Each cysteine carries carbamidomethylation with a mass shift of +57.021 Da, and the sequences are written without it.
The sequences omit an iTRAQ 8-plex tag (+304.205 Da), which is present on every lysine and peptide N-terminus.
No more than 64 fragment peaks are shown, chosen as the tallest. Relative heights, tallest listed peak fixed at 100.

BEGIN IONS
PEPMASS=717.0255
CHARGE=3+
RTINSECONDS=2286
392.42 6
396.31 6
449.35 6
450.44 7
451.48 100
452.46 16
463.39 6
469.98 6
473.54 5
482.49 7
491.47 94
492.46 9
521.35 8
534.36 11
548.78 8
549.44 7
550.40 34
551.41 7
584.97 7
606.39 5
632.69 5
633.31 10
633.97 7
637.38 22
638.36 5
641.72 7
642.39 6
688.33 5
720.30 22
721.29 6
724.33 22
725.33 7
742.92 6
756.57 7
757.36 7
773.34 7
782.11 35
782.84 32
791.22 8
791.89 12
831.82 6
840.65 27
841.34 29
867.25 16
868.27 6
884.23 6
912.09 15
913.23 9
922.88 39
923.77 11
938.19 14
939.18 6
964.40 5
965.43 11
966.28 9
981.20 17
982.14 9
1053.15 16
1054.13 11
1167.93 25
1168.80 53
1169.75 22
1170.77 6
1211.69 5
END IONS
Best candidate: SAAGEFADDPCSSVK (confidence 99%)
Precursor error: -3.3 ppm | Matched intensity: 43% | Cleavages seen: 11 of 14 | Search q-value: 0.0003
Ion assignments: y1 +K (451.48), y2 +V (550.40), y3 +S (637.38), y4 +S (724.33), y6++ +PC (491.47), y7++ +D (548.78), y8 +D (1211.69), y8++ (606.39), y9++ +A (641.72), b2 +SA (463.39), b3 +A (534.36), b5 +GE (720.30), b6 +F (867.25), y6-NH3 (964.40), b13-H2O++ (791.22), y1 iso1 (452.46), y2 iso1 (551.41), y3 iso1 (638.36), b5 iso1 (721.29), y4 iso1 (725.33), b6 iso1 (868.27)

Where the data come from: Organism: Rattus rattus. The sample: material: INS-1E insulinoma cells; strain: INS-1E. Digested with trypsin. Recorded with CID fragmentation (instrument: LTQ Orbitrap Velos). Fragment tolerance: 0.5 m/z.